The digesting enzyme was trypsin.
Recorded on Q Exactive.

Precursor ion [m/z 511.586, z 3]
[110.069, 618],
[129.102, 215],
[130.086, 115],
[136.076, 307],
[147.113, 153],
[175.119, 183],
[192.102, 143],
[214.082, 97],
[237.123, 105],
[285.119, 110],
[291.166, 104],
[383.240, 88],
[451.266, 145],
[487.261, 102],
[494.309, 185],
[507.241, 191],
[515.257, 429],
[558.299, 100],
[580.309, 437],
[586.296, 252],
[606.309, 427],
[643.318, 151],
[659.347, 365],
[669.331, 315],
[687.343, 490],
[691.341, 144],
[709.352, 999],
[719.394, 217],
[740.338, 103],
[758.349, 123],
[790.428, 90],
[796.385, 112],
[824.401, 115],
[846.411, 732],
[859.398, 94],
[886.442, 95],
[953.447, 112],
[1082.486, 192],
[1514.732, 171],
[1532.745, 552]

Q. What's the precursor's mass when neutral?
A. Computed: 1531.736 Da. Method: (m/z − 1.00728) × 3.

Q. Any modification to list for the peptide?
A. Modifications to report: none.

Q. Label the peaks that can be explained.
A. imm. Y at 136.08, y1 at 175.12, y3 at 451.27, a5 at 487.26, b5 at 515.26, a6 at 558.30, y4 at 580.31, b6 at 586.30, a7 at 659.35, b7-18 at 669.33, b7 at 687.34, y5-18 at 691.34, y5 at 709.35, b8 at 824.40, y6 at 846.41, b9 at 953.45, b10 at 1082.49, prec at 1532.75

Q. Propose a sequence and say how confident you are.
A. {"RAGTEATHEEYLR": "99%"}
Apparently also in the isolation window: SGSAIVTDSGK, 2+, precursor 511.26. Ions: y1 at 147.11, y3 at 291.17, y5 at 507.24, y6 at 606.31, y7 at 719.39, y8 at 790.43